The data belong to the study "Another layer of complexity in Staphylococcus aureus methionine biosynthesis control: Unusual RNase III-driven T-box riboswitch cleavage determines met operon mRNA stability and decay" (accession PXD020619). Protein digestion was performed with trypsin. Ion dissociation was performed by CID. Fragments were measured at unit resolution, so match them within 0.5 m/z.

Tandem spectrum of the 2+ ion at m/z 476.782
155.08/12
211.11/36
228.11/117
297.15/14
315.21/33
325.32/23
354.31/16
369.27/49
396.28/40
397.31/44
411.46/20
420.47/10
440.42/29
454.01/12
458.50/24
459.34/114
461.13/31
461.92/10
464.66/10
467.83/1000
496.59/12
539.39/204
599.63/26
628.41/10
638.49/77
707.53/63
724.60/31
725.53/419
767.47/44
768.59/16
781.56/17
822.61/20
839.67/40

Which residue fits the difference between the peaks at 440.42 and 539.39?
Between the peaks lies a gap of 98.97, matching valine (V), for which the residue mass is 99.07.

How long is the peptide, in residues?
It contains 9 residues.

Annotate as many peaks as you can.
b(2)-NH3 at 211.11, b(2) at 228.11, b(3) at 315.21, y(3) at 325.32, b(4)-H2O at 396.28, b(4)-NH3 at 397.31, y(4) at 440.42, parent-H2O 2+ at 467.83, y(5) at 539.39, b(6) at 628.41, y(6) at 638.49, y(7)-H2O at 707.53, y(7) at 725.53, y(8)-NH3 at 822.61, y(8) at 839.67

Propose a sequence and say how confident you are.
LNSVVDAVK(+8.01)
Confidence: 99%

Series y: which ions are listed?
y3, y4, y5, y6, y7 and y8.